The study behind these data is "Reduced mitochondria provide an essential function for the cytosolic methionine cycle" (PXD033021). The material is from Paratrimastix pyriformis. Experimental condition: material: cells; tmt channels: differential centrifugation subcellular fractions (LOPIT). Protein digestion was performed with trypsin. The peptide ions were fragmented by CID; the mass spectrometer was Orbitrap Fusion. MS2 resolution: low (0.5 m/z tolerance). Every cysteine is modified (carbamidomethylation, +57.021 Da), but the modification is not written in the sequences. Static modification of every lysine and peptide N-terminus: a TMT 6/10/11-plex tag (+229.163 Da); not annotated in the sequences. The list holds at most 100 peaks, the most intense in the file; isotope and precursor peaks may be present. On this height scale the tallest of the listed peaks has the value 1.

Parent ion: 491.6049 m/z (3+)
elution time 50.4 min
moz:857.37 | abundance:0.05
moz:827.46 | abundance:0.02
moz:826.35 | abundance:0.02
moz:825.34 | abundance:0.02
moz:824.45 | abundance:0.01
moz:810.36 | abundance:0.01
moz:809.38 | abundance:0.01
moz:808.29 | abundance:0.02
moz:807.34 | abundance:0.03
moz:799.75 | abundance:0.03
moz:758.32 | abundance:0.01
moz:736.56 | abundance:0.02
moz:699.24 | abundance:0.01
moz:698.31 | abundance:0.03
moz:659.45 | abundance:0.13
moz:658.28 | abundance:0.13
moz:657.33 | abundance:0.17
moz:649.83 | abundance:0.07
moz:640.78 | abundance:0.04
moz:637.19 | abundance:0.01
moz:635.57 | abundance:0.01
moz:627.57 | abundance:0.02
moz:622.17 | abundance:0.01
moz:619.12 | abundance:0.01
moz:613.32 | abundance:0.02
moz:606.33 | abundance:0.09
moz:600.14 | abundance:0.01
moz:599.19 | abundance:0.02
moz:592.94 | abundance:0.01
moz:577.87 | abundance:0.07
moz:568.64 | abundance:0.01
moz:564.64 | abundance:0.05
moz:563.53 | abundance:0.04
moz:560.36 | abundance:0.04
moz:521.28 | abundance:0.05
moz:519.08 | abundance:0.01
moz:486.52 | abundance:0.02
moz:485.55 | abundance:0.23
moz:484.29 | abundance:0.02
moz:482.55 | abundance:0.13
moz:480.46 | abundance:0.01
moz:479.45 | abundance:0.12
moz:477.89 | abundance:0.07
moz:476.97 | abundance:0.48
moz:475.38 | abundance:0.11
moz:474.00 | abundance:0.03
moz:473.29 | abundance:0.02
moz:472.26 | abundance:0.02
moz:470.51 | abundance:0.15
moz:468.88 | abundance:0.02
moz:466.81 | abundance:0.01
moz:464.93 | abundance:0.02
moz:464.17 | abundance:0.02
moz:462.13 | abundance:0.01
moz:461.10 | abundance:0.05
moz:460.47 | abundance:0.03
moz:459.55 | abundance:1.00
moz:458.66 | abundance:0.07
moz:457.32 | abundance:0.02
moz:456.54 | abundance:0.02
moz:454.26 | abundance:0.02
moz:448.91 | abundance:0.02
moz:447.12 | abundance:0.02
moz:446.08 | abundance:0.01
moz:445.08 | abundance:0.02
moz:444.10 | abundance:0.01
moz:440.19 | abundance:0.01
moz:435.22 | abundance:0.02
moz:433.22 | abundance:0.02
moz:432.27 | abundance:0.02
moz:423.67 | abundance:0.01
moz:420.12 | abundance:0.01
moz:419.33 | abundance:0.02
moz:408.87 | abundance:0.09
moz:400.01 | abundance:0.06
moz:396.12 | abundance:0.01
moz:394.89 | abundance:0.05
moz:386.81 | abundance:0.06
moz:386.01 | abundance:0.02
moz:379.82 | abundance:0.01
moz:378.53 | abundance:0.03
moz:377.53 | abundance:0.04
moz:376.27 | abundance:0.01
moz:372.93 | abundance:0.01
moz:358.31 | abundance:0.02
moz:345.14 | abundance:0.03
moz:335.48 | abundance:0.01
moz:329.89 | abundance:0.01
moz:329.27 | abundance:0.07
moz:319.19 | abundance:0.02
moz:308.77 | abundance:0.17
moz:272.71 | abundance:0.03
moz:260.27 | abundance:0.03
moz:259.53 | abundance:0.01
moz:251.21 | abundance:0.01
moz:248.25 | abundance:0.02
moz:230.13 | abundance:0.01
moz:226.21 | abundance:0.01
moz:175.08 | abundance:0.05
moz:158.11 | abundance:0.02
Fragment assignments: y1 (175.08); y6 (560.36); y7 (657.33); y7^2+ (329.27); y9 (857.37); b1 (345.14); b3^2+ (308.77); b5^2+ (408.87); b8^2+ (521.28); b9^2+ (577.87); b10^2+ (606.33); b11^2+ (649.83); precursor-H2O^3+ (485.55)
Top hit: DRDVTPAGLGSR
Match confidence: 99%
Alternative assignments: none
PTMs: only the fixed ones
Molecular formula: C58[13C]4H106N19[15N]O21
Theoretical neutral mass: 1471.7946 Da
Error: -1.2 ppm
Intensity explained: 23%
Cleavages seen: 8 of 11
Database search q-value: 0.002